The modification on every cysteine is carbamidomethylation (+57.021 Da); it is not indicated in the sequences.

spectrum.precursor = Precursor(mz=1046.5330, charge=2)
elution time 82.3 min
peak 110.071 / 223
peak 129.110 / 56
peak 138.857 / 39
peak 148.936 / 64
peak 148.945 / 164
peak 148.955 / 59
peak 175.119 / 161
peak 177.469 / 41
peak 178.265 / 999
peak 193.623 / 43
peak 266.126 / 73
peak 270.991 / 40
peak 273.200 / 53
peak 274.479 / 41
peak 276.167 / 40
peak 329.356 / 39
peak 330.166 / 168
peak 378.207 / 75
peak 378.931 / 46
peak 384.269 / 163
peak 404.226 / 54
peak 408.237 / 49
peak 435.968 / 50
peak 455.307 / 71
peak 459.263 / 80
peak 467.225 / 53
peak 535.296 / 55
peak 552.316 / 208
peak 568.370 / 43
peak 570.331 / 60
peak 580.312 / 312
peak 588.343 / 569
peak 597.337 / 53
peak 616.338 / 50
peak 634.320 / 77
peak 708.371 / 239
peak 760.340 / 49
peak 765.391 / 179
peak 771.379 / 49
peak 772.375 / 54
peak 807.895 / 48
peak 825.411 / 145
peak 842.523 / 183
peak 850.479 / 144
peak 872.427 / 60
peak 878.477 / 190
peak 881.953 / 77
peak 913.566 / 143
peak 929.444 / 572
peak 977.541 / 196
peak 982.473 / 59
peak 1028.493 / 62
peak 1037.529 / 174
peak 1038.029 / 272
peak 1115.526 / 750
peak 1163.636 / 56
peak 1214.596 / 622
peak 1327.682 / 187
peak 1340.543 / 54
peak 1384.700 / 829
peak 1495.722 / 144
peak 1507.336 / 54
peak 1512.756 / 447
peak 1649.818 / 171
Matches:
#1 ITDLHQGIVWGTHTEQTR	high, 99%
Modifications: none | Molecular formula: C91H142N28O29 | Theoretical neutral mass: 2091.0498 Da | Mass error: +0.8 ppm | Explained intensity: 65% | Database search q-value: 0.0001 | Observed mass: 2091.051 Da
Peak assignments:
peak 110.071 / 223 <immonium H>
peak 129.110 / 56 <?>
peak 138.857 / 39 <?>
peak 148.936 / 64 <?>
peak 148.945 / 164 <?>
peak 148.955 / 59 <?>
peak 175.119 / 161 <y1>
peak 177.469 / 41 <?>
peak 178.265 / 999 <?>
peak 193.623 / 43 <?>
peak 266.126 / 73 <int(HQ)>
peak 270.991 / 40 <?>
peak 273.200 / 53 <?>
peak 274.479 / 41 <?>
peak 276.167 / 40 <y2>
peak 329.356 / 39 <?>
peak 330.166 / 168 <b3>
peak 378.207 / 75 <?>
peak 378.931 / 46 <?>
peak 384.269 / 163 <?>
peak 404.226 / 54 <y3>
peak 408.237 / 49 <?>
peak 435.968 / 50 <?>
peak 455.307 / 71 <?>
peak 459.263 / 80 <?>
peak 467.225 / 53 <int(TDLH)>
peak 535.296 / 55 <?>
peak 552.316 / 208 <a5>
peak 568.370 / 43 <?>
peak 570.331 / 60 <?>
peak 580.312 / 312 <b5>
peak 588.343 / 569 <?>
peak 597.337 / 53 <?>
peak 616.338 / 50 <?>
peak 634.320 / 77 <y5>
peak 708.371 / 239 <b6>
peak 760.340 / 49 <?>
peak 765.391 / 179 <b7>
peak 771.379 / 49 <y6>
peak 772.375 / 54 <?>
peak 807.895 / 48 <?>
peak 825.411 / 145 <y14(2+)>
peak 842.523 / 183 <?>
peak 850.479 / 144 <a8>
peak 872.427 / 60 <y7>
peak 878.477 / 190 <b8>
peak 881.953 / 77 <y15(2+)>
peak 913.566 / 143 <?>
peak 929.444 / 572 <y8>
peak 977.541 / 196 <b9>
peak 982.473 / 59 <?>
peak 1028.493 / 62 <?>
peak 1037.529 / 174 <prec-H2O(2+)>
peak 1038.029 / 272 <prec-NH3(2+)>
peak 1115.526 / 750 <y9>
peak 1163.636 / 56 <b10>
peak 1214.596 / 622 <y10>
peak 1327.682 / 187 <y11>
peak 1340.543 / 54 <?>
peak 1384.700 / 829 <y12>
peak 1495.722 / 144 <y13-NH3>
peak 1507.336 / 54 <?>
peak 1512.756 / 447 <y13>
peak 1649.818 / 171 <y14>

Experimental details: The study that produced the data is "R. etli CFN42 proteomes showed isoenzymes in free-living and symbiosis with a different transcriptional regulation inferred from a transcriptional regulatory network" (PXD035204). The analysed material came from Rhizobium etli CFN 42. The sample: strain: CFN42; material: free-living cells; setting: free-living culture; time: 6 h growth; medium: minimal medium with ammonium chloride and succinate. Enzyme used for proteolysis: trypsin. The peptide ions were fragmented by HCD; the mass spectrometer was LTQ.